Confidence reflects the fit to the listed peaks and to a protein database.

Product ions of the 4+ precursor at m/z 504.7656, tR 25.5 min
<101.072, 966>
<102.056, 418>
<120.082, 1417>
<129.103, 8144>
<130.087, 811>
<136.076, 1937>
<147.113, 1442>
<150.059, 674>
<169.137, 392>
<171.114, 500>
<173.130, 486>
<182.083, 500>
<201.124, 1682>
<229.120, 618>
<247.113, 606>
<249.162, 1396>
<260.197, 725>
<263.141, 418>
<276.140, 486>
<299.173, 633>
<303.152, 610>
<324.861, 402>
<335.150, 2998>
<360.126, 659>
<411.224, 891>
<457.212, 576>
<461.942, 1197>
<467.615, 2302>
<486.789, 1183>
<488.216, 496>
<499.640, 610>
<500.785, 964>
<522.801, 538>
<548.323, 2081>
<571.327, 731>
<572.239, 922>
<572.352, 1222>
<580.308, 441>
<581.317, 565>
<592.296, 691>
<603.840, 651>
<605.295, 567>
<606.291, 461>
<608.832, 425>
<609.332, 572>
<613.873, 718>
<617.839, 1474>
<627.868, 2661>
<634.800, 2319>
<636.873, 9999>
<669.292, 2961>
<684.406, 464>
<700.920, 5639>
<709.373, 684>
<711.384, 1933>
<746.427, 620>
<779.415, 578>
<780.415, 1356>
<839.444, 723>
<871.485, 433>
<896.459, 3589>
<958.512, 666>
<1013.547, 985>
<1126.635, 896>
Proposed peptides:
1) YLKERNPVFSLPDM[Oxidation]KY: 90%
PTMs: oxidation on M14
Chemical formula: C93H142N22O26S
Monoisotopic mass: 2015.0186 Da
Precursor mass error: +7.3 ppm
Intensity explained: 22%
Backbone bonds with an ion: 6 of 15
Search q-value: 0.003
Source protein: sulfate adenylyltransferase (SAMN02745219_03055, A0A1M6L4S9)
Neutral mass: 2015.033 Da
Annotation: 182.083 [y1], 457.212 [y3], 572.239 [y4], 669.292 [y5], 335.150 [y5++], 500.785 [b8++], 617.839 [b10++], 780.415 [b13++], 605.295 [y5-CH4SO], 303.152 [y5-CH4SO++], 608.832 [b10-H2O++], 249.162 [a2], 102.056 [imm E], 120.082 [imm F], 136.076 [imm Y], 609.332 [b10-H2O++ isotope]

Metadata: The sample is from Desulfofundulus sp. TPOSR. Sample details: strain: TPOSR (DSM 110707); genome: GCF_011393055.1; material: cells; treatment: methanol (20 mM) as electron donor; time: mid-exponential phase. Protease used: trypsin. Fragmentation: HCD; instrument: Orbitrap Exploris 480.